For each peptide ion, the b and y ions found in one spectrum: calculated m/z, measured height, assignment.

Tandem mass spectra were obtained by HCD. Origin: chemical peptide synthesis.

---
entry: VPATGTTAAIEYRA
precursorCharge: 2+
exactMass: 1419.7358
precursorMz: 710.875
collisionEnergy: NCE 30
mz: [197.128, 268.166, 369.213, 409.219, 426.235, 538.262, 651.346, 661.341, 666.351, 722.383, 793.420, 894.468, 995.516, 1052.537, 1153.585, 1224.622, 1321.675]
intensity: [2500, 1300, 900, 1500, 400, 1200, 1000, 10000, 500, 2000, 1700, 2500, 1801, 3501, 3799, 3601, 700]
ann: ["b2", "b3", "b4", "y3", "b5", "y4", "y5", "y13²⁺", "b13²⁺", "y6", "y7", "y8", "y9", "y10", "y11", "y12", "y13"]

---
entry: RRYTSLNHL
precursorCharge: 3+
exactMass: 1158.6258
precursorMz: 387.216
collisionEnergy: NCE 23
mz: [132.102, 269.161, 332.680, 383.204, 389.222, 446.243, 514.773, 583.320, 891.480]
intensity: [700, 500, 100, 200, 300, 10000, 5498, 200, 200]
ann: ["y1", "y2", "b5²⁺", "y3", "b6²⁺", "b7²⁺", "b8²⁺", "y5", "b7"]

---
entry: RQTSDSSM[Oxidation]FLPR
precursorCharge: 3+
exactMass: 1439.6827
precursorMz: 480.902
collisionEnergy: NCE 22
mz: [175.119, 237.127, 266.666, 272.172, 285.167, 294.640, 338.156, 340.183, 381.672, 383.699, 385.256, 386.215, 427.215, 455.190, 473.247, 528.724, 532.324, 585.266, 588.274, 675.306, 679.360, 762.338, 766.392, 853.424, 909.373, 968.451, 1056.442]
intensity: [500, 100, 500, 4800, 300, 400, 300, 3601, 300, 1300, 3501, 400, 300, 700, 200, 700, 10000, 300, 2400, 3000, 2600, 2800, 400, 300, 1899, 100, 700]
ann: ["y1", "b4²⁺", "y4²⁺", "y2", "b2", "b5²⁺", "b6²⁺", "y5²⁺", "b7²⁺", "y6²⁺", "y3", "b3", "y7²⁺", "b8²⁺", "b4", "b9²⁺", "y4", "b10²⁺", "b5", "b6", "y5", "b7", "y6", "y7", "b8", "y8", "b9"]

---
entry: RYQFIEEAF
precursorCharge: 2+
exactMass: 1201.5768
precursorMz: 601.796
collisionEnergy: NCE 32
mz: [166.086, 237.123, 298.153, 320.172, 354.695, 366.166, 419.216, 448.230, 595.299, 708.383, 837.425, 966.468, 1037.505]
intensity: [7500, 2500, 200, 200, 600, 100, 300, 1400, 3799, 5000, 6699, 10000, 3601]
ann: ["y1", "y2", "b4²⁺", "b2", "b5²⁺", "y3", "b6²⁺", "b3", "b4", "b5", "b6", "b7", "b8"]

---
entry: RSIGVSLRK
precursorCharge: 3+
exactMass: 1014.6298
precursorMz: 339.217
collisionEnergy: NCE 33
mz: [147.113, 208.653, 244.140, 252.169, 303.214, 357.224, 414.246, 416.298, 503.330, 513.314, 602.398, 659.420]
intensity: [200, 100, 1500, 900, 700, 2100, 10000, 1300, 5698, 700, 300, 400]
ann: ["y1", "y3²⁺", "b2", "y4²⁺", "y2", "b3", "b4", "y3", "y4", "b5", "y5", "y6"]

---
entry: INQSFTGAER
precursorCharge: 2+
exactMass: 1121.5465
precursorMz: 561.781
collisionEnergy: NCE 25
mz: [175.119, 228.134, 304.162, 356.193, 375.199, 432.220, 443.225, 448.217, 505.239, 533.268, 590.293, 680.336, 691.341, 767.368, 895.427, 1009.470]
intensity: [700, 5098, 700, 2600, 600, 3601, 1000, 2300, 3501, 5098, 300, 5498, 100, 10000, 7998, 2400]
ann: ["y1", "b2", "y2", "b3", "y3", "y4", "b4", "y8²⁺", "y9²⁺", "y5", "b5", "y6", "b6", "y7", "y8", "y9"]